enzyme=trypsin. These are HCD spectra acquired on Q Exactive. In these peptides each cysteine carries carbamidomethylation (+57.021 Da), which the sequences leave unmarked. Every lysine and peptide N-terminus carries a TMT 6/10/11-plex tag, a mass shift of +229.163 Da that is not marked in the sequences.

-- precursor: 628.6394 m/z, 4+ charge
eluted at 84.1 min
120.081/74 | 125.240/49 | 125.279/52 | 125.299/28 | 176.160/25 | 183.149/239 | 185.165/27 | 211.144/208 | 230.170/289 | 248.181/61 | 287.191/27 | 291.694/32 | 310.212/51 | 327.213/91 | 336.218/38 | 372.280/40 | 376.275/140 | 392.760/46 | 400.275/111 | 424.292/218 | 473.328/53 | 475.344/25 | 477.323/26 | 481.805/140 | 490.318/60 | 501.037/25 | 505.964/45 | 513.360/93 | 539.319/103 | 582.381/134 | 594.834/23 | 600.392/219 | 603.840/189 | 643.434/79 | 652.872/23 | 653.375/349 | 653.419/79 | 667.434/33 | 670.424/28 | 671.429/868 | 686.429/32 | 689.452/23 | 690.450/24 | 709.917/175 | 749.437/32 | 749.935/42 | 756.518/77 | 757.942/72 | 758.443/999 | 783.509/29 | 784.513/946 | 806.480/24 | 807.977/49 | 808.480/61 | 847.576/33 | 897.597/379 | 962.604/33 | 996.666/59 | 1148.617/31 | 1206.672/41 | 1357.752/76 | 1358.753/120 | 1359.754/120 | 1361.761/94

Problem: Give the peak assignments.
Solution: y1 (376.275) | y2 (490.318) | y3 (847.576) | y3 2+ (424.292) | y4 (962.604) | y4 2+ (481.805) | y5 2+ (539.319) | y6 (1206.672) | y6 2+ (603.840) | y7 2+ (653.375) | y8 2+ (709.917) | y9 2+ (758.443) | y9 3+ (505.964) | y10 2+ (807.977) | b1 (287.191) | b2 (400.275) | b3 (513.360) | b4 (600.392) | b5 (671.429) | b6 (784.513) | b7 (897.597) | b8 (996.666) | y6-H2O 2+ (594.834) | y9-H2O 2+ (749.437) | y9-NH3 2+ (749.935) | b4-H2O (582.381) | b5-H2O (653.419) | a2 (372.280) | a5 (643.434) | a6 (756.518) | int(PL-CO) (183.149) | int(PL) (211.144) | int(LVP) (310.212) | intact tag (230.170) | y10 2+ isotope (808.480)

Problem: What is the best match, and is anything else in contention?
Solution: GIISALLVPLVEDDKNK
Certainty: 99%

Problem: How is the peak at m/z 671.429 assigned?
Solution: The m/z 671.429 peak is b5, meaning the first 5 residues (GIISA), charge 1+.